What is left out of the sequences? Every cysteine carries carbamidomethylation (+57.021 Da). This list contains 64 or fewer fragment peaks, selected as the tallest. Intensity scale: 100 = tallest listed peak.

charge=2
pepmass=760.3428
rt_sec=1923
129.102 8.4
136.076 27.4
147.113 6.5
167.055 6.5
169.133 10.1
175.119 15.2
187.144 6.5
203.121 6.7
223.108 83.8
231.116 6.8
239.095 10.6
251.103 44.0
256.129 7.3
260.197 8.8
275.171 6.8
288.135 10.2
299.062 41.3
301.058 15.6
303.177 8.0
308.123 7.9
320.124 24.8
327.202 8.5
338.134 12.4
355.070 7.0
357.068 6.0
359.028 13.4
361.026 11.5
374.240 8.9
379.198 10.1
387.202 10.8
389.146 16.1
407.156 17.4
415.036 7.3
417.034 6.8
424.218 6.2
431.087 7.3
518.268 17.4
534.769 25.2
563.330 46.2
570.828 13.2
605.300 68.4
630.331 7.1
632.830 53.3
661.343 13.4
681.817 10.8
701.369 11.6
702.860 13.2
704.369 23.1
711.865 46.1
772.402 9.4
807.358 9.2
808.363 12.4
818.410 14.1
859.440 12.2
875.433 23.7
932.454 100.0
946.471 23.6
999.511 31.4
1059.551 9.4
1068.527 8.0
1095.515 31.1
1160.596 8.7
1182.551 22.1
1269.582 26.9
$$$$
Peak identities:
  175.119 y1+
  303.177 y3+
  518.268 y6+
  605.300 y7+
  704.369 y8+
  818.410 y9+
  875.433 y10+
  932.454 y11+
  1095.515 y12+
  1182.551 y13+
  1269.582 y14+
  251.103 b2+
  338.134 b3+
  320.124 b3-H2O+
  407.156 b4-H2O+
  223.108 a2+
  308.123 internal SYG
  136.076 Y immonium
Putative IDs:
1) SYSSYGGNVSGSAGAR, high
Formula: C62H94N20O25; Error: +0.8 ppm; Matched intensity: 47%; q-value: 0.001; From protein: RNA polymerase II degradation factor 1 (A0A0F7SML3); Protein positions: 980-995; Neutral mass: 1518.671 Da

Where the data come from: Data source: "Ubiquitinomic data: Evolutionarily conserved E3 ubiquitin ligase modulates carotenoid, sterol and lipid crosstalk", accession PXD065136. This one is from Phaffia rhodozyma. Experimental condition: strain: CBS 6938; genotype: wild type; material: cells; time: 12 h culture; extract: K-ε-GG ubiquitin remnant peptide enrichment. Cleaved with trypsin. Precursors were fragmented using HCD; instrument: Q Exactive HF-X.